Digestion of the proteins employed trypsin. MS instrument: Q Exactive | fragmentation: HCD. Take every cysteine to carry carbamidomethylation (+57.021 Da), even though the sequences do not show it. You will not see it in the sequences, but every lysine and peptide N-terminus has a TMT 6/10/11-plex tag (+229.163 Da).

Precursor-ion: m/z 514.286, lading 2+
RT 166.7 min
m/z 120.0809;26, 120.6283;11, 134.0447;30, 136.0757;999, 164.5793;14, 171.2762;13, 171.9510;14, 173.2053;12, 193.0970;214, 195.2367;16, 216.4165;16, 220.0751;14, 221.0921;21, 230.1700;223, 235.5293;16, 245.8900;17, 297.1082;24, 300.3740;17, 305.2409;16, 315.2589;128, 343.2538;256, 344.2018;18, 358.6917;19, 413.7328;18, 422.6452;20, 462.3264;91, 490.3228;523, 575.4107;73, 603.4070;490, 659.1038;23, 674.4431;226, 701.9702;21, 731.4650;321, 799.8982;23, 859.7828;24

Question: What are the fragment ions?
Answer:
ion	m/z
y1 +D	134.04
y2 +Y	297.11
b1 +L	343.25
b2 +F	490.32
b3 +L	603.41
b4 +A	674.44
b5 +G	731.47
a1	315.26
a2	462.33
a3	575.41
internal GY-CO	193.10
internal GY	221.09
F immonium	120.08
Y immonium	136.08
intact tag	230.17

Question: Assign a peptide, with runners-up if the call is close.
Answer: LFLAGYD
Certainty: 98%

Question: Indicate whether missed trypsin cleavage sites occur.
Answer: Missed sites: 0.

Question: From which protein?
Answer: Vacuolar protein sorting-associated protein 26A (VPS26A, O75436), residues 250 to 256.